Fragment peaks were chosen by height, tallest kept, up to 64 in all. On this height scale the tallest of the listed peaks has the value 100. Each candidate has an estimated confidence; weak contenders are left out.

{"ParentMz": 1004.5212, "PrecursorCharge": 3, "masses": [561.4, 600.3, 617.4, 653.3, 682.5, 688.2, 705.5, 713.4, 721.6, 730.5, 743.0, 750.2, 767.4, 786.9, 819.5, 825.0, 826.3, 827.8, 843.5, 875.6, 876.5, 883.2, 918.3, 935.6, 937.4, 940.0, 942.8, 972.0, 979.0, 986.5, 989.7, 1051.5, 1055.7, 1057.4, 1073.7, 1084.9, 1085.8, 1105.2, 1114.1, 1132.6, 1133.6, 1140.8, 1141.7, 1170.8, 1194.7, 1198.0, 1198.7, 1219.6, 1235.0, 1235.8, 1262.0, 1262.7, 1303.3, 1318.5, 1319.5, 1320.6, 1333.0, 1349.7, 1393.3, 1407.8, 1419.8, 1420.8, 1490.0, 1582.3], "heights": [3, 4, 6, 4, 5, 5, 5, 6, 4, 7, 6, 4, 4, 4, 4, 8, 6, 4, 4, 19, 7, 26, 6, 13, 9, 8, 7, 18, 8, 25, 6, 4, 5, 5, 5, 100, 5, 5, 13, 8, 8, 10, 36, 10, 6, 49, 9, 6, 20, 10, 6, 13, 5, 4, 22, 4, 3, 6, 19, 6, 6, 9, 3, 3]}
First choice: IIFNEIIPDSFAYINEPTQENLER[+10.0083]K[+8.0142]
Match probability: 99%
Modified residues: a heavy SILAC label on R24 and a heavy SILAC label on K25 | Calculated mass: 3010.5407 Da | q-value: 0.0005 | Precursor neutral mass: 3010.542 Da
Assignments:
1132.6 y9
935.6 y15(2+)
979.0 y16(2+)
1084.9 y18(2+)
1141.7 y19(2+)
1198.0 y20(2+)
1262.7 y21(2+)
1319.5 y22(2+)
1393.3 y23(2+)
617.4 b5
730.5 b6
843.5 b7
1055.7 b9
600.3 b5-NH3
713.4 b6-NH3

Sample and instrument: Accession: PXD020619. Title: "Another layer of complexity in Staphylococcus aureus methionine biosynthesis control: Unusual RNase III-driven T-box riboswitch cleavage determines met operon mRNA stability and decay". The sample originates from Staphylococcus aureus subsp. aureus str. Newman. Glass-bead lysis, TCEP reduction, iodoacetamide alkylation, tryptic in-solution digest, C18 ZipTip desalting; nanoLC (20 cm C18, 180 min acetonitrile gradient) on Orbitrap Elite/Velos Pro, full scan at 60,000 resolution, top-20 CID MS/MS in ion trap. Sample details: strain: Newman; material: cells; medium: chemically defined medium without methionine; treatment: methionine addition after methionine deprivation; dose: 10 mM methionine. Enzyme: trypsin. Expect fragment mass errors of up to 0.5 m/z.